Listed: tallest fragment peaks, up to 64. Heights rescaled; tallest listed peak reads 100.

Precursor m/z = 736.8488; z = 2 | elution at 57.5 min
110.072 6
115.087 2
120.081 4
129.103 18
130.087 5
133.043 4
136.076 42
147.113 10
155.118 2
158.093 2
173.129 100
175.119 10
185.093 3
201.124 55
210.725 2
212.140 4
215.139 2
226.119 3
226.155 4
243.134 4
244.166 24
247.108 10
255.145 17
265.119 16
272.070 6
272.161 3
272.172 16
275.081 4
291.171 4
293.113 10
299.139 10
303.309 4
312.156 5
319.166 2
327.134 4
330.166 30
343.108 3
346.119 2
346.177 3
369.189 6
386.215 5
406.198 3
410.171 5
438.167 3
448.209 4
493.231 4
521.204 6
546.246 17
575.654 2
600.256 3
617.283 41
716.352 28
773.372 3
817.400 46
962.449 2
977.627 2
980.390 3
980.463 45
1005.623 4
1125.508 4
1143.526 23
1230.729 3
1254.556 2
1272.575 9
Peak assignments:
ion	m/z
immonium C(cam)	133.043
immonium Y	136.076
y1-NH3+	158.093
a2+	173.129
y1+	175.119
b2+	201.124
int. LE-CO	215.139
int. LE	243.134
int. YT-H2O	247.108
y2-NH3+	255.145
int. YT	265.119
int. TVA	272.161
y2+	272.172
int. C[+57.0215]N	275.081
int. EY	293.113
int. YY-CO	299.139
b3-H2O+	312.156
int. YY	327.134
b3+	330.166
int. AC[+57.0215]N	346.119
y3-NH3+	369.189
y3+	386.215
int. LEY	406.198
b4+	493.231
y4+	546.246
y5-NH3+	600.256
y5+	617.283
y6+	716.352
y7+	817.400
y8-H2O+	962.449
y8+	980.463
y9-H2O+	1125.508
y9+	1143.526
y10-H2O+	1254.556
y10+	1272.575
Suggested sequence: SLEYYTVAC[+57.0215]NPR (prob. 99%)
Mods: carbamidomethylation on C9 | Calculated monoisotopic mass: 1471.6766 Da | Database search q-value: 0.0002 | Order not shown by the fragments: S1-L2

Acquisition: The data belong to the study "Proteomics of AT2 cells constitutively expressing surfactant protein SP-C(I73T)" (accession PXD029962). Sample from Mus musculus. Proteomic comparison of isolated lung alveolar type 2 cells from postnatal day 21 mice. Mice carry the surfactant protein C I73T knock-in mutation, with or without AT2-specific Emc3 deletion, and are compared with controls. The aim is to see how Emc3 loss changes the proteome altered by the mutation. The sample: strain: C57BL/6J; material: isolated lung alveolar type 2 cells; genotype: Sftpc I73T knock-in with Emc3 deletion in AT2 cells (I73T/CreERT;Emc3 flox/flox). The digestion used trypsin. Instrument: Q Exactive HF (fragmentation by HCD).